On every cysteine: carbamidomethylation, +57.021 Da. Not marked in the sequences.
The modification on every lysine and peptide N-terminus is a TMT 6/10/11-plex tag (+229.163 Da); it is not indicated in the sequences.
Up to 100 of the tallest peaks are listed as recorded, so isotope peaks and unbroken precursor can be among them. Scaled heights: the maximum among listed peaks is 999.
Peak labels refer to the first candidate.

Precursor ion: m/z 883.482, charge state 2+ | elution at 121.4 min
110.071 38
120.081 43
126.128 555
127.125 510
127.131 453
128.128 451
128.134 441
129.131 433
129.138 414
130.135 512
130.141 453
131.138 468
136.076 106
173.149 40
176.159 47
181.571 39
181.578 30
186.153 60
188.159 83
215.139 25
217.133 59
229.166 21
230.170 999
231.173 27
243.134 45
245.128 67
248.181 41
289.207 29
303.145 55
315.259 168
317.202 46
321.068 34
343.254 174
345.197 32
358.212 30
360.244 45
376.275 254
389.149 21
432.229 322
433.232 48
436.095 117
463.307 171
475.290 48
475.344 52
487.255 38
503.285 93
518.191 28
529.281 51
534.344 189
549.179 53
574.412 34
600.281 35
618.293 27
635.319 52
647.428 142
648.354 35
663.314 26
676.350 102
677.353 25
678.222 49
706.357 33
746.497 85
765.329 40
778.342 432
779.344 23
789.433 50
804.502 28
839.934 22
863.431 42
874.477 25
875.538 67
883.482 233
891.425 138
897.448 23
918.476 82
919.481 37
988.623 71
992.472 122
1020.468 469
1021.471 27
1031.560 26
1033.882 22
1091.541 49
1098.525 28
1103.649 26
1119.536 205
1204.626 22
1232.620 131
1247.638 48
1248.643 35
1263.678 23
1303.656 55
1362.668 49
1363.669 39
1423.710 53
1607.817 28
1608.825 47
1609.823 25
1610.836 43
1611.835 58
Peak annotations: 126.13: tag reporter; 127.13: tag reporter; 127.13: tag reporter; 128.13: tag reporter; 128.13: tag reporter; 129.13: tag reporter; 129.14: tag reporter; 130.14: tag reporter; 130.14: tag reporter; 131.14: tag reporter; 215.14: internal LE-CO; 230.17: intact tag; 231.17: intact tag iso1; 243.13: internal LE; 315.26: a1+; 321.07: internal CC; 343.25: b1+; 376.28: y1+; 389.15: internal CDL; 436.10: internal CCD; 463.31: y2+; 475.29: a2+; 503.29: b2+; 518.19: internal CDLE; 534.34: y3+; 549.18: internal CCDL; 635.32: a3+; 647.43: y4+; 663.31: b3+; 746.50: y5+; 778.34: b4+; 779.34: b4+ iso1; 863.43: a5+; 874.48: precursor-H2O++; 875.54: y6+; 883.48: precursor++; 891.43: b5+; 988.62: y7+; 992.47: a6+; 1020.47: b6+; 1021.47: b6+ iso1; 1091.54: a7+; 1103.65: y8+; 1119.54: b7+; 1204.63: a8+; 1232.62: b8+; 1263.68: y9+; 1303.66: b9+; 1423.71: y10+
Match: ICCDLEVLASK
ID confidence: 0.99
Elemental formula: C70[13C]8H134N16[15N]2O23S2
Calculated monoisotopic mass: 1764.9520 Da
Source protein: Propionyl-CoA carboxylase beta chain, mitochondrial (Pccb, Q99MN9)
Residues: 517-527
Protein's organism: Mus musculus
Observed mass: 1764.949 Da
Order taken from the database: none

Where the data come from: The sample derives from Mus musculus. Hippocampus lysis, trypsin digestion, TMT 10-plex labelling, pooling, C18 cleanup, sequential TiO2/Fe-NTA phosphoenrichment (flow-through for total proteome), high-pH reversed-phase fractionation; DDA on Orbitrap Eclipse with HCD MS2 or SPS MS3. Sample details: strain: C57BL/6J background; material: hippocampus; time: postnatal day 20; extract: total proteome (phospho-enrichment flow-through), high-pH reversed-phase fraction; tmt mix: 5 control and 5 Ndr1/2 double knockout hippocampi; fraction: high-pH fraction 4. Proteolytic enzyme: trypsin. Spectra were acquired by HCD fragmentation; the instrument was Orbitrap Eclipse.